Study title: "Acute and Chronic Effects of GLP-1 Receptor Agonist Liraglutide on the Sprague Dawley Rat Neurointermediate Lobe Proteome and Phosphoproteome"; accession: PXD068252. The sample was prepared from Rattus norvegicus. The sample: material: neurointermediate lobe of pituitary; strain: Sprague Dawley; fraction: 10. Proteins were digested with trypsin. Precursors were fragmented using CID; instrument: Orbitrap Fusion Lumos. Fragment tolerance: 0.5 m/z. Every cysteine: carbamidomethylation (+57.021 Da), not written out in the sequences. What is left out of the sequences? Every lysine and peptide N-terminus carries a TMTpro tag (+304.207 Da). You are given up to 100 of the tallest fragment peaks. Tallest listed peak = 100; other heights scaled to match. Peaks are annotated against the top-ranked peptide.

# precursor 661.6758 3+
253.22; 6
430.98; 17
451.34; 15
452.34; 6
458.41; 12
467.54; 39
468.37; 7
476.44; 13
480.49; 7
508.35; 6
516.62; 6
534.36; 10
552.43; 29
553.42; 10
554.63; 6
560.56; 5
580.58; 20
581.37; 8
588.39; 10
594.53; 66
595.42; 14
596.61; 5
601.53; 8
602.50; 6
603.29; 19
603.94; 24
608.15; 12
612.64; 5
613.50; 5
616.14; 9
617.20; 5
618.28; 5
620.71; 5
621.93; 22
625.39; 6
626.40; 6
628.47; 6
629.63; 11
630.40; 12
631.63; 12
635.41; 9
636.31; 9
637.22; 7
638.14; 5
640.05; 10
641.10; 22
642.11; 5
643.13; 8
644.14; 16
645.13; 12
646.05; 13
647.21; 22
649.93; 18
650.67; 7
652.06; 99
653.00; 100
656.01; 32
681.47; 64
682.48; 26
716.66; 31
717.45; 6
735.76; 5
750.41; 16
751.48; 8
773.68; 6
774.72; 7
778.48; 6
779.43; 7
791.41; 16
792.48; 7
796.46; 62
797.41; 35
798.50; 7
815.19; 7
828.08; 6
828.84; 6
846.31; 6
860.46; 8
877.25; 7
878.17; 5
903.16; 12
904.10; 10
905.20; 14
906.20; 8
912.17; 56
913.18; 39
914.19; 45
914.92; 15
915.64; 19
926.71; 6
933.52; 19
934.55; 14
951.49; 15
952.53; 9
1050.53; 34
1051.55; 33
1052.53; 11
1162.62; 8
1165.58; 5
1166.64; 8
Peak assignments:
- y1, 451.34
- y2, 552.43
- y3, 681.47
- y4, 796.46
- y5, 933.52
- y5++, 467.54
- b2, 534.36
- b4, 791.41
- b5, 951.49
- b5++, 476.44
- b6, 1050.53
- b7++, 594.53
- b8++, 652.06
- b9++, 716.66
- y4-H2O, 778.48
- y4-NH3, 779.43
- y5-H2O++, 458.41
- a3, 635.41
- p-H2O+++, 656.01
- y1 iso1, 452.34
- y2 iso1, 553.42
- y3 iso1, 682.48
- b4 iso1, 792.48
- y4 iso1, 797.41
- y5 iso1, 934.55
- b5 iso1, 952.53
Sequence: TQEQCVHN(deam)ETK
Conf.: secure
Modified residues: deamidation on N8
Formula: C70[13C]14H137N19[15N]4O29S
Explained intensity: 42%
Taxon: Rattus norvegicus
Order taken from the database: T1-Q2, E3-Q4